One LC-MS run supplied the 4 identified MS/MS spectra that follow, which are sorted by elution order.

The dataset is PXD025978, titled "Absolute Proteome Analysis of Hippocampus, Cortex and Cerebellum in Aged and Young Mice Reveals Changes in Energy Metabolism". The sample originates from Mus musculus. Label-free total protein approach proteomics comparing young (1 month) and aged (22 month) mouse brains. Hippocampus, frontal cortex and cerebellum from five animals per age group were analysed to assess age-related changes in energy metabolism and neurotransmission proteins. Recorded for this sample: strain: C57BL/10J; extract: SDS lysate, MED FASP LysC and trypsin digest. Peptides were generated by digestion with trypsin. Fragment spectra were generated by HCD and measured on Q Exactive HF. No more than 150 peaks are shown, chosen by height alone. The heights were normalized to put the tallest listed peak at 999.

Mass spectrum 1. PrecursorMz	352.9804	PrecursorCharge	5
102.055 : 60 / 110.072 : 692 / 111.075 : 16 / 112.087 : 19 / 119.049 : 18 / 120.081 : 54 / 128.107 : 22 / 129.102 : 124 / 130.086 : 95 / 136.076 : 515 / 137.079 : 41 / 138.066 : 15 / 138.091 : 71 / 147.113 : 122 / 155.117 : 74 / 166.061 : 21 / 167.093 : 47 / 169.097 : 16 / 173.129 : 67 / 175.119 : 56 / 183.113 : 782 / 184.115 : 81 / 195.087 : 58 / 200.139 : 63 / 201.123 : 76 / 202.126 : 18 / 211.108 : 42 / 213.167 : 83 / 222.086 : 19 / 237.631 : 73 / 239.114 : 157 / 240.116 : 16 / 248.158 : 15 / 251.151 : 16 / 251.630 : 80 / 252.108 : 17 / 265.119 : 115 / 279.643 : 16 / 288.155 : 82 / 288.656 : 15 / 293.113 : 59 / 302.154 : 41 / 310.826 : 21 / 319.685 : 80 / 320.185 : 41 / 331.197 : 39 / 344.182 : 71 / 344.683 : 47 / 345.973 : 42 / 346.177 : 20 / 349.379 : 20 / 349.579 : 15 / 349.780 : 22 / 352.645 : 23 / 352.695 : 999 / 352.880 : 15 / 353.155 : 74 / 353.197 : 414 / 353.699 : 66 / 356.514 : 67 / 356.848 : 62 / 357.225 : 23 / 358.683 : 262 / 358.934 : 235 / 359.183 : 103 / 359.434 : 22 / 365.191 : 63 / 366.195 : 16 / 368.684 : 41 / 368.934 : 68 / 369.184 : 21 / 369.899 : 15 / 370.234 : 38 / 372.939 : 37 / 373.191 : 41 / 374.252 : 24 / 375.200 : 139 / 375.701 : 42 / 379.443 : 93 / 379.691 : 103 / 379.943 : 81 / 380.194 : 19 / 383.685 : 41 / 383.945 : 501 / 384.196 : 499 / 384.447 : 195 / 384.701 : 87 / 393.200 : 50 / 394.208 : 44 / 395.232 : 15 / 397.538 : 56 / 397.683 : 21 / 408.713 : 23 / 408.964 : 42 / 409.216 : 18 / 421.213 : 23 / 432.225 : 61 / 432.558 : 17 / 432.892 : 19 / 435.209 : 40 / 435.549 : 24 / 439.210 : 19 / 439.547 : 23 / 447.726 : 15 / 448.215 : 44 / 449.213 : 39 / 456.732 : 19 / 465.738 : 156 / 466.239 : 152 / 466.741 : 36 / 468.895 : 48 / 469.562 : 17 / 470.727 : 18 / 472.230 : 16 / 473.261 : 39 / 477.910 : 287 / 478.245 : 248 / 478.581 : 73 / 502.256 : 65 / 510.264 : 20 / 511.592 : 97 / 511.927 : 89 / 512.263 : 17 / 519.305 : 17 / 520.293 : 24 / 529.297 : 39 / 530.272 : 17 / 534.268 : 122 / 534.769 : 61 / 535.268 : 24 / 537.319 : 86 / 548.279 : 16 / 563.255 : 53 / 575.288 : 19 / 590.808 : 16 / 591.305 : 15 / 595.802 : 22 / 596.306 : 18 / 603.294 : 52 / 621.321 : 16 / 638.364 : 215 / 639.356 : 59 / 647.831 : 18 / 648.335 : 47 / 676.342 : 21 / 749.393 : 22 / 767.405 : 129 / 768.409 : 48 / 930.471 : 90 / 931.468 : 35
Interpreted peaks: 147.113 y1; 374.252 y3; 537.319 y4; 638.364 y5; 319.685 y5^2; 767.405 y6; 930.471 y7; 465.738 y7^2; 310.826 y7^3; 534.268 y8^2; 356.514 y8^3; 590.808 y9^2; 647.831 y10^2; 432.225 y10^3; 477.910 y11^3; 511.592 y12^3; 129.102 y1-H2O; 130.086 y1-NH3; 200.139 y2-H2O; 357.225 y3-NH3; 519.305 y4-H2O; 520.293 y4-NH3; 749.393 y6-H2O; 375.200 y6-H2O^2; 456.732 y7-H2O^2; 211.108 b2-H2O; 563.255 b5-H2O; 676.342 b6-H2O; 102.055 a1; 201.123 a2; 349.379 precursor-H2O^5; 349.579 precursor-NH3^5; 353.155 int THN; 365.191 int HNI; 466.239 int THNI; 502.256 int HNIH; 110.072 Imm-H; 112.087 Imm-R-NH3; 136.076 Imm-Y; 111.075 Imm-H+i; 137.079 Imm-Y+i; 202.126 a2+i; 320.185 y5^2+i; 349.780 precursor-NH3^5+i; 356.848 y8^3+i; 366.195 int HNI+i; 375.701 y6-H2O^2+i; 432.558 y10^3+i; 432.892 y10^3+2i; 478.245 y11^3+i; 478.581 y11^3+2i; 511.927 y12^3+i; 512.263 y12^3+2i; 534.769 y8^2+i; 535.268 y8^2+2i; 591.305 y9^2+i; 768.409 y6+i; 931.468 y7+i
Best hit: EVTHNIHYETYRAK
Certainty: 0.99
Other possibilities: none
Monoisotopic mass: 1759.8642 Da | Precursor mass error: +0.8 ppm | Cleavages seen: 11 of 13 | Organism: Mus musculus

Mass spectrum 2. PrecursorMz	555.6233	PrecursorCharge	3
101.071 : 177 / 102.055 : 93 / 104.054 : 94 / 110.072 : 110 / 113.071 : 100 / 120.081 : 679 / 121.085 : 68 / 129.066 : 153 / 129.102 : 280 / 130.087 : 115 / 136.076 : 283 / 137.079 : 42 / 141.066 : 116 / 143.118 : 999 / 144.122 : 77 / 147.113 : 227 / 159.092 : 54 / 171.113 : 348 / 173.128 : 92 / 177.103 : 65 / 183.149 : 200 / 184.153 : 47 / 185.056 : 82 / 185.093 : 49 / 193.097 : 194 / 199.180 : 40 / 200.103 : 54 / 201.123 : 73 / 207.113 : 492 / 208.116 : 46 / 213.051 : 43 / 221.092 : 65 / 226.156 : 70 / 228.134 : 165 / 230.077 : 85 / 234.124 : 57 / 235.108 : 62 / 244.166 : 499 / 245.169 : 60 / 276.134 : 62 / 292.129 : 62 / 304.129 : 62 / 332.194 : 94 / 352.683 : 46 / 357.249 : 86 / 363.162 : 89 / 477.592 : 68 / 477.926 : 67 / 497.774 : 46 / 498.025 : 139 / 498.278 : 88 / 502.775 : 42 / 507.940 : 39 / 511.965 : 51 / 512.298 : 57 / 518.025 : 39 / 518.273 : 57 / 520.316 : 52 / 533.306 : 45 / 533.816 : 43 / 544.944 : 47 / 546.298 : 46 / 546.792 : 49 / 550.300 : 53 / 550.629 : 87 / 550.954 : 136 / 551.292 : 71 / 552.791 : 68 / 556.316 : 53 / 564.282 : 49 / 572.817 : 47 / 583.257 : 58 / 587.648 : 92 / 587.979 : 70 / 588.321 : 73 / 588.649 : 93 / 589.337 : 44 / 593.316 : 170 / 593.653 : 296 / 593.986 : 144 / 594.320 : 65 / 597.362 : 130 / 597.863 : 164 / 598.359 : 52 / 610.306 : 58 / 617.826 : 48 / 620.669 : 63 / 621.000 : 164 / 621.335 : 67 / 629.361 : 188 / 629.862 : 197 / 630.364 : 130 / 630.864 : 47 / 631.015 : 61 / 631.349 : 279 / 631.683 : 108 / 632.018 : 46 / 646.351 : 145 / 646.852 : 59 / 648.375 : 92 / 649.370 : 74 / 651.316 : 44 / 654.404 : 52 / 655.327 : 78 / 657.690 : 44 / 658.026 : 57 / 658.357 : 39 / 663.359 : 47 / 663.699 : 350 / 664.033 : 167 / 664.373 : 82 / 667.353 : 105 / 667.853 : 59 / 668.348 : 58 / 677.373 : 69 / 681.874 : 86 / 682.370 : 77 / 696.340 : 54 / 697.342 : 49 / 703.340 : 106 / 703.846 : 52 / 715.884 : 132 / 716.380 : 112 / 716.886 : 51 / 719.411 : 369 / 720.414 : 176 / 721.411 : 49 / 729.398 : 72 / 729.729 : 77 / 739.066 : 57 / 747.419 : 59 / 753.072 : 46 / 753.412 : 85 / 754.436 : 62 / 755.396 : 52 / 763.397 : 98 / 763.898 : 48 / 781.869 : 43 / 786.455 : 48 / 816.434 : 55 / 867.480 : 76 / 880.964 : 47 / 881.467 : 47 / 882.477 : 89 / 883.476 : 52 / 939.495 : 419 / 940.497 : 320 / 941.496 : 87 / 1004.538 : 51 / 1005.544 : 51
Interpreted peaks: 147.113 y1; 332.194 y3; 518.273 y4; 655.327 y5; 867.480 y7; 1004.538 y8; 502.775 y8^2; 667.353 y11^2; 715.884 y12^2; 477.592 y12^3; 235.108 b2; 129.102 y1-H2O; 130.087 y1-NH3; 201.123 y2-NH3; 207.113 a2; 102.055 Imm-E; 110.072 Imm-H; 120.081 Imm-F; 159.092 Imm-W; 121.085 Imm-F+i; 208.116 a2+i; 477.926 y12^3+i; 667.853 y11^2+i; 668.348 y11^2+2i; 716.380 y12^2+i; 716.886 y12^2+2i; 1005.544 y8+i
Best hit: SFPSELHLVHWNAK
Certainty: 0.99
Other possibilities: none
Monoisotopic mass: 1663.8471 Da | Precursor mass error: +0.6 ppm | Cleavages seen: 8 of 13
Probable second peptide in the scan: GLGYAQYLPK/2 at m/z 555.31, with 171.113 b2; 228.134 b3; 244.166 y2; 357.249 y3; 520.316 y4; 648.375 y5; 719.411 y6; 882.477 y7; 939.495 y8

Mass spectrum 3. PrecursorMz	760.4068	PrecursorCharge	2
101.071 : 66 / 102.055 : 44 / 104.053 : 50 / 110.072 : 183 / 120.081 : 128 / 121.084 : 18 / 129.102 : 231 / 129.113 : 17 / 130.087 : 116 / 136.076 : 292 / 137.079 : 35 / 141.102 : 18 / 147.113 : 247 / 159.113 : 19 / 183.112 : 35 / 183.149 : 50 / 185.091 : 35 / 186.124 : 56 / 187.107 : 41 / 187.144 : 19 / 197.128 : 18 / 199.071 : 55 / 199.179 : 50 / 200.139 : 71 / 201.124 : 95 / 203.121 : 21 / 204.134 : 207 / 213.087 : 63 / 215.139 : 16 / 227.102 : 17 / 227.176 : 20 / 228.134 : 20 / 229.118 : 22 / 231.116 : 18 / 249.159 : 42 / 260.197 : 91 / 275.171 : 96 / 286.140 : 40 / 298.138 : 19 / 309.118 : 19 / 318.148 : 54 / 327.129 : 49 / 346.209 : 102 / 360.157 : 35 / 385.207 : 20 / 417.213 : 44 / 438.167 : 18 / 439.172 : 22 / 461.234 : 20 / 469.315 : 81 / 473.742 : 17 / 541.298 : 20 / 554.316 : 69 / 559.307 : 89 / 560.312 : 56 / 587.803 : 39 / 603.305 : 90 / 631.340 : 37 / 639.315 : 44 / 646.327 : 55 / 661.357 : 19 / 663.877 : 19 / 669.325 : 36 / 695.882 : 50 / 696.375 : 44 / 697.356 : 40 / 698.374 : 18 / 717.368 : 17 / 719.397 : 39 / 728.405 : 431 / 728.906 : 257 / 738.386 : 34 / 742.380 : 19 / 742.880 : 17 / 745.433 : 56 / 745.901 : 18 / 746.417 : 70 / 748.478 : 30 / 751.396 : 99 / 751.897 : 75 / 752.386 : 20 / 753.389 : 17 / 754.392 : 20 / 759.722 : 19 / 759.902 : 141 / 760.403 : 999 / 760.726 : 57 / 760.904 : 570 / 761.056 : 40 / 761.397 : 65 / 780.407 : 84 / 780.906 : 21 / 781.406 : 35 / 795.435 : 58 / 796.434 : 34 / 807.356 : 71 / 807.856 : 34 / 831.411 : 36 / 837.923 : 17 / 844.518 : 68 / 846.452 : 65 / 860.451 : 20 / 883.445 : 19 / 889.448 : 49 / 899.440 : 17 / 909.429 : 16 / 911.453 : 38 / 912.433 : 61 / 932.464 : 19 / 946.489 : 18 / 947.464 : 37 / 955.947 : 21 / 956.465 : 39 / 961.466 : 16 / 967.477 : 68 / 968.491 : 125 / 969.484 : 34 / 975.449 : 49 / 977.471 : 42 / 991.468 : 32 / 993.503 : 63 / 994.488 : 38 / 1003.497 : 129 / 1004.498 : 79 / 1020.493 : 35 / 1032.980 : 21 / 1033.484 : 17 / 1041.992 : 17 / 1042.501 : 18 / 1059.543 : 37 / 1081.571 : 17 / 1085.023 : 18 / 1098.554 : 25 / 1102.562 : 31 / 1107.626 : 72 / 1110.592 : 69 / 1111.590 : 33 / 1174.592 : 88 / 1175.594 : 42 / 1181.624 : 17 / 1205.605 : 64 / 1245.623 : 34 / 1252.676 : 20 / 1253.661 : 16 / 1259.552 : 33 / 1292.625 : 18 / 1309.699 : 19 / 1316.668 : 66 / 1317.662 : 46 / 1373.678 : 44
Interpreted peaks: 147.113 y1; 204.134 y2; 275.171 y3; 346.209 y4; 461.234 y5; 631.340 y7; 695.882 y13^2; 946.489 b8; 473.742 b8^2; 1174.592 b10; 587.803 b10^2; 1245.623 b11; 1316.668 b12; 1373.678 b13; 129.102 y1-H2O; 130.087 y1-NH3; 186.124 y2-H2O; 187.107 y2-NH3; 663.877 y13-CH4SO^2; 1110.592 b10-CH4SO; 1252.676 b12-CH4SO; 1309.699 b13-CH4SO; 102.055 a1; 728.405 precursor-CH4SO^2; 751.396 precursor-H2O^2; 760.403 precursor^2; 286.140 int GLD; 385.207 int VGLD; 417.213 int LM(ox)VG; 104.053 Imm-M; 129.113 Imm-R; 728.906 precursor-CH4SO^2+i; 751.897 precursor-H2O^2+i; 760.904 precursor^2+i; 1111.590 b10-CH4SO+i; 1175.594 b10+i; 1317.662 b12+i
Best hit: EMRILM(ox)VGLDAAGK
Certainty: 0.90
Other possibilities: EM(ox)RILMVGLDAAGK [0.10]
Monoisotopic mass: 1518.7898 Da | Precursor mass error: +6.1 ppm | Cleavages seen: 8 of 13

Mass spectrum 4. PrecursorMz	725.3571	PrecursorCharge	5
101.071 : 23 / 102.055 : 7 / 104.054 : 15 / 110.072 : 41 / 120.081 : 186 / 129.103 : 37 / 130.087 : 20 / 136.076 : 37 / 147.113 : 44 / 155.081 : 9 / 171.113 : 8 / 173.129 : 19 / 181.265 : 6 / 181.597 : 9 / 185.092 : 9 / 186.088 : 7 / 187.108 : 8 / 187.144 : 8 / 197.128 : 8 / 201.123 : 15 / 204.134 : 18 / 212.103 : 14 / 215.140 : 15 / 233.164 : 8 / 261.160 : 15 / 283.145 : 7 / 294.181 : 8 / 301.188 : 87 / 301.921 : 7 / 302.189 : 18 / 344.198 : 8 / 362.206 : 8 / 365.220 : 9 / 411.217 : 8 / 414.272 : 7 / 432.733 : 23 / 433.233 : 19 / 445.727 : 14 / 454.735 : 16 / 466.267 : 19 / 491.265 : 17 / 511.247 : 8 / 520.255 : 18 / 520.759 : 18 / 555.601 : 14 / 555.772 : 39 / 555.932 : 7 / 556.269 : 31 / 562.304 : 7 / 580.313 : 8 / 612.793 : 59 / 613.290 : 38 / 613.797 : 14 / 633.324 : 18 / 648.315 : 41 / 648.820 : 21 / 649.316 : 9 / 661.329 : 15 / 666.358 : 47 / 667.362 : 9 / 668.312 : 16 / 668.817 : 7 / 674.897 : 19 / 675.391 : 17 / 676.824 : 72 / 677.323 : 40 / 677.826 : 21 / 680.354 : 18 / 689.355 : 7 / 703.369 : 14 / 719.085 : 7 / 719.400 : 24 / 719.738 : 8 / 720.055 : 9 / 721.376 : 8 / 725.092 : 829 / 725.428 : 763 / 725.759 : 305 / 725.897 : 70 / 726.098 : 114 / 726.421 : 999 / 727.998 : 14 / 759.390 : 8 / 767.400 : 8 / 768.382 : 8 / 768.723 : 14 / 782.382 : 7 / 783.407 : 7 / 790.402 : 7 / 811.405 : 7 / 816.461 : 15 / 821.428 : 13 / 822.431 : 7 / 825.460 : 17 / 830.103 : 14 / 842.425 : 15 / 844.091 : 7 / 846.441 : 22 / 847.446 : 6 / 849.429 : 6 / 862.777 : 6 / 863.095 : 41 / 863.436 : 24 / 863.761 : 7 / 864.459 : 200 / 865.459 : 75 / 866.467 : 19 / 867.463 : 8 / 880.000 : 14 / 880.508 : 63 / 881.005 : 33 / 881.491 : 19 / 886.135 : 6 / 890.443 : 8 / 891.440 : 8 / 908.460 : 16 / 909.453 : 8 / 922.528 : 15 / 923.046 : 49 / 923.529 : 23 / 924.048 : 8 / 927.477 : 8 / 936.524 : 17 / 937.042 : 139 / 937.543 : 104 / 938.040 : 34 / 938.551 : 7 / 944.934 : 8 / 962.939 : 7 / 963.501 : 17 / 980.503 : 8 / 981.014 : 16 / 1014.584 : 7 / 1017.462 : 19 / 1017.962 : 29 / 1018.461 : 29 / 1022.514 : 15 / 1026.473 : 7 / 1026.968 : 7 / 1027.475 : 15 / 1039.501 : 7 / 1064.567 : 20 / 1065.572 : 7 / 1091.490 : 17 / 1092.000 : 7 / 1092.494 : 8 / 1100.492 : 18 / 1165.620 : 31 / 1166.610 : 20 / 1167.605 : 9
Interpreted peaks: 147.113 y1; 204.134 y2; 666.358 y6; 767.400 y7; 864.459 y8; 432.733 y8^2; 1064.567 y10; 1165.620 y11; 821.428 b7; 411.217 b7^2; 908.460 b8; 454.735 b8^2; 1039.501 b9; 520.255 b9^2; 555.772 b10^2; 612.793 b11^2; 648.315 b12^2; 676.824 b13^2; 555.601 b16^3; 129.103 y1-H2O; 130.087 y1-NH3; 187.108 y2-NH3; 846.441 y8-H2O; 890.443 b8-H2O; 445.727 b8-H2O^2; 511.247 b9-H2O^2; 668.312 b13-NH3^2; 1017.462 b20-NH3^2; 155.081 int GP; 171.113 int GL; 173.129 int LS-CO; 186.088 int AN; 187.144 int IT-CO; 197.128 int VP; 201.123 int LS; 212.103 int PN; 215.140 int IT; 233.164 int FI-CO; 261.160 int FI; 344.198 int FIT-H2O; 362.206 int FIT; 661.329 int PTPHLD; 101.071 Imm-Q; 102.055 Imm-E; 104.054 Imm-M; 110.072 Imm-H; 120.081 Imm-F; 433.233 y8^2+i; 520.759 b9^2+i; 555.932 b16^3+i; 556.269 b10^2+i; 613.290 b11^2+i; 613.797 b11^2+2i; 648.820 b12^2+i; 649.316 b12^2+2i; 667.362 y6+i; 668.817 b13-NH3^2+i; 677.323 b13^2+i; 677.826 b13^2+2i; 822.431 b7+i; 847.446 y8-H2O+i; 865.459 y8+i; 866.467 y8+2i; 867.463 y8+3i; 891.440 b8-H2O+i; 1017.962 b20-NH3^2+i; 1018.461 b20-NH3^2+2i; 1065.572 y10+i
Best hit: HDREGLLSMANAGPNTNGSQFFITTVPTPHLDGK
Certainty: 0.90
Other possibilities: none
Monoisotopic mass: 3621.7634 Da | Precursor mass error: -3.9 ppm | Cleavages seen: 15 of 33 | Organism: Mus musculus